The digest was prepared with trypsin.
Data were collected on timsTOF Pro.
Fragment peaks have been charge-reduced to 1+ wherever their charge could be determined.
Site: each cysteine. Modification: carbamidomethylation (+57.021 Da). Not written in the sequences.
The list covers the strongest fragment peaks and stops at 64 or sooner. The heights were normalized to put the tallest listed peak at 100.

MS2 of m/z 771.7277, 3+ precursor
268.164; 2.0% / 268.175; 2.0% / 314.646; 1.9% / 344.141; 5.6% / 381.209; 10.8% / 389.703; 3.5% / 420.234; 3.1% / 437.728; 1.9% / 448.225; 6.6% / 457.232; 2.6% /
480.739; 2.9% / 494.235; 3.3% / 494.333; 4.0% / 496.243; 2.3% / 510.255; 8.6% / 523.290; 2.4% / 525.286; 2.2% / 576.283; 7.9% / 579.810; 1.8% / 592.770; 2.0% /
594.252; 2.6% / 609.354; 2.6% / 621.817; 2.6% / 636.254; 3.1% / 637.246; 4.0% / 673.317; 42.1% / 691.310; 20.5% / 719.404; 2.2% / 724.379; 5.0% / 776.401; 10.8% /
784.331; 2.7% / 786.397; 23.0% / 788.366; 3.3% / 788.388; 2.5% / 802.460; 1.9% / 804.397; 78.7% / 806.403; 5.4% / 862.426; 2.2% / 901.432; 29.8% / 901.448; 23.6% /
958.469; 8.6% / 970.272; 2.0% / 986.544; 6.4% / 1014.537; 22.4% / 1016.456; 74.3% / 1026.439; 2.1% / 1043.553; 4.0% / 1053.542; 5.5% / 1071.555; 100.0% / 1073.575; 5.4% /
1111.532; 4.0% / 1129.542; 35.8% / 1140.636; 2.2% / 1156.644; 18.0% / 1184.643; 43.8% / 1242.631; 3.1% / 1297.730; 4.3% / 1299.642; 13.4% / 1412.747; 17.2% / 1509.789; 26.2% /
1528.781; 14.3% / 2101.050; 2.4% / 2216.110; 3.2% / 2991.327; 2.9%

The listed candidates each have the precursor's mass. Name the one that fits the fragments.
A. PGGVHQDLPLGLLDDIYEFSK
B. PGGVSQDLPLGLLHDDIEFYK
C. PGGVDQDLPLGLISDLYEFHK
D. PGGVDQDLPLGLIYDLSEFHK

It's A: PGGVHQDLPLGLLDDIYEFSK. b and y ions with a match: 22 for A, 1 for B, 2 for C and 2 for D.

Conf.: 99%
Ion assignments: y3 381.209; y4 510.255; y5 673.317; y6 786.397; y7 901.432; y8 1016.456; y9 1129.542; y10 1242.631; y10²⁺ 621.817; y11 1299.642; y13 1509.789; y20 2216.110; b5 448.225; b6 576.283; b7 691.310; b8 804.397; b9 901.448; b10 1014.537; b11 1071.555; b12 1184.643; b13 1297.730; b14 1412.747; y9-H2O 1111.532; b11-H2O 1053.542; b18-NH3²⁺ 958.469; a5 420.234; a8 776.401; a10 986.544; a11 1043.553; a12 1156.644; int(PLG) 268.164; int(LLDD) 457.232; int(HQDL) 494.235; int(PLGLL) 494.333; int(PLGLLD) 609.354